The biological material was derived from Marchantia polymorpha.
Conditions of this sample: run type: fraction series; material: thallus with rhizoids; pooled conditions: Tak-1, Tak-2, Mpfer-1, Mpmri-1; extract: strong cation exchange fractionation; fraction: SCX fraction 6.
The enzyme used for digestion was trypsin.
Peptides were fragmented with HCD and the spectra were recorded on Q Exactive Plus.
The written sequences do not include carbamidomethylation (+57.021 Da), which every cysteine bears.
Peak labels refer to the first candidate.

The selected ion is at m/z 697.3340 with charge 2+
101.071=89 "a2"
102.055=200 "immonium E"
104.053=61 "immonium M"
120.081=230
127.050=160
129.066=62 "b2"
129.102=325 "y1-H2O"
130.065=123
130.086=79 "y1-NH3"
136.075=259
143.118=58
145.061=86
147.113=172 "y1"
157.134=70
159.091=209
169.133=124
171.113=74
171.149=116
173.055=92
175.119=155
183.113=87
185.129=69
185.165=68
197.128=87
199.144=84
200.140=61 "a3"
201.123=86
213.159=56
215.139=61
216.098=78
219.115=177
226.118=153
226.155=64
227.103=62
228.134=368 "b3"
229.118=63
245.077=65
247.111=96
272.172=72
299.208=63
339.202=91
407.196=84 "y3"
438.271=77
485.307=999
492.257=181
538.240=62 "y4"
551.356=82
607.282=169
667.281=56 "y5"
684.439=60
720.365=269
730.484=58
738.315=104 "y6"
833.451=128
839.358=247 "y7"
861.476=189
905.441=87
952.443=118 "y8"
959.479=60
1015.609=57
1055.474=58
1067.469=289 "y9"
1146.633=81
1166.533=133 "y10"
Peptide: AGVVDITAEMMEK (confidence 0.90)
Mods: none
Calculated mass: 1392.6629 Da
Error: -6.8 ppm
Cleavages seen: 10 of 12
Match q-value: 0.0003
Protein match: Armadillo repeat-containing domain-containing protein (AXG93_154s2120, A0A176VLV8)
Organism: Marchantia polymorpha
Observed mass: 1392.653 Da
Residues whose order the peaks leave open: A1-G2, M11-E12